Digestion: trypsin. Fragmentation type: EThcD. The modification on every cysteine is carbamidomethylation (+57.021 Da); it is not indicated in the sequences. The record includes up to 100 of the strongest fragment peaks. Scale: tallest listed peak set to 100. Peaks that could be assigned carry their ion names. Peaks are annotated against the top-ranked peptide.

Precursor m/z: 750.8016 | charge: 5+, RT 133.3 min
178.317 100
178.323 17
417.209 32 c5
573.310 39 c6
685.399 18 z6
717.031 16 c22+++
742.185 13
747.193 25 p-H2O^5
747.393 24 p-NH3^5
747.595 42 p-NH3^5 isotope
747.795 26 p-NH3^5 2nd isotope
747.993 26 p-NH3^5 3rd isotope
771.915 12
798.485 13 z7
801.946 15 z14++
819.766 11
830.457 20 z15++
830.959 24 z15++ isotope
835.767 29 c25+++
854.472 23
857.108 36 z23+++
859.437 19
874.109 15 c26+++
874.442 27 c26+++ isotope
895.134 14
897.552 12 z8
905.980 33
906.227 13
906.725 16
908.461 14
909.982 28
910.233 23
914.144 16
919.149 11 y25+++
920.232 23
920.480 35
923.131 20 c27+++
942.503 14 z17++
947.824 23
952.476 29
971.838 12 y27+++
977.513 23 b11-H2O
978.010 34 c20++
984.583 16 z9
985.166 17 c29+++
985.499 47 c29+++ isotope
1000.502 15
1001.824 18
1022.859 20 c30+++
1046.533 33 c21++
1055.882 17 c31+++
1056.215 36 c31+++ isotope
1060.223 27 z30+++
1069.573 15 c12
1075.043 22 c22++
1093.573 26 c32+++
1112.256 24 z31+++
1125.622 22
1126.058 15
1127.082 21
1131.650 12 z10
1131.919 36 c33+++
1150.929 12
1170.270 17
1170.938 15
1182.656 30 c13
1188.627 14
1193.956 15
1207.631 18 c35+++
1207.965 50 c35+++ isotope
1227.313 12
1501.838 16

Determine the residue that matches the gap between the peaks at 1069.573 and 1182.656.
The gap is 113.083, which matches leucine or isoleucine (L/I), residue mass 113.084.

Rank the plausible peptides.
GGGLDRLPAGTGIEPVVTCSHGEVKDFSVLVLDNIK
P(correct): 0.90

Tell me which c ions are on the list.
c5, c6, c12, c13, c20, c21, c22, c25, c26, c27, c29, c30, c31, c32, c33 and c35.

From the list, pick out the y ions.
y25 and y27.

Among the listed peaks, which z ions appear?
z6, z7, z8, z9, z10, z14, z15, z17, z23, z30 and z31.

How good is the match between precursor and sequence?
From the calculated m/z, 750.7964, an error of +6.9 ppm follows.